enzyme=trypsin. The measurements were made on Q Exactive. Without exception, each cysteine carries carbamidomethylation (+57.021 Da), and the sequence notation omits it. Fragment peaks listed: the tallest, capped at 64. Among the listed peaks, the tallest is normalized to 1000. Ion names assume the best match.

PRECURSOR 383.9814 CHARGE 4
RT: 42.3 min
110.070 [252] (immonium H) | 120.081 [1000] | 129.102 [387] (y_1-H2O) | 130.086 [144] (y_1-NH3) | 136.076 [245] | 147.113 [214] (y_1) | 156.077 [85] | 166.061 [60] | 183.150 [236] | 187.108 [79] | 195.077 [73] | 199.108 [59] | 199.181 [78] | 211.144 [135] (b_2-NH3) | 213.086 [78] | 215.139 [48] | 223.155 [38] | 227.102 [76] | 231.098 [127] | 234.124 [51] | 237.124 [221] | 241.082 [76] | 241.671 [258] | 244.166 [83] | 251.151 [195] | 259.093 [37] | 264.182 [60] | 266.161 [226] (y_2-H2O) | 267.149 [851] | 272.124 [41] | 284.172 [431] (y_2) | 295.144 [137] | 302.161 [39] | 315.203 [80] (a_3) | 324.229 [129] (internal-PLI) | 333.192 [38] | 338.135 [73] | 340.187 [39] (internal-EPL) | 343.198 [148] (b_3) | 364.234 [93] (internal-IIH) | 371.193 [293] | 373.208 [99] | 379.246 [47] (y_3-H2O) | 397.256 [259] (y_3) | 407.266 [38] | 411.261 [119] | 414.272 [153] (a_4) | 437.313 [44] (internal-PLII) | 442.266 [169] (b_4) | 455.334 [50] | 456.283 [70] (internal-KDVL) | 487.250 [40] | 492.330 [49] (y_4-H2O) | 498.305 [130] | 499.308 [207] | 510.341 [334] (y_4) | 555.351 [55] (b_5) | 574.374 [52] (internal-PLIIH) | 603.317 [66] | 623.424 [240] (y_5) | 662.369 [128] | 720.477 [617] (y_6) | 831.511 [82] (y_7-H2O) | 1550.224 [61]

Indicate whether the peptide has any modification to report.
Nope.

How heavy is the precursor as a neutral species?
Result 1531.896 Da; calc: (m/z − 1.00728) × 4.

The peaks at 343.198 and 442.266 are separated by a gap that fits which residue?
Delta = 99.068; match: valine (V) (residue mass 99.068).

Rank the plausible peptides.
VKDVLEEPLIIHK
Certainty: 0.99

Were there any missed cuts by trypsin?
1: after K2.

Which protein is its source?
ABC transporter ATP-binding protein (FUT82_05575, A0AAE6ISG5, Treponema phagedenis), residues 130 to 142 (not unique: other genes encoding it, 1).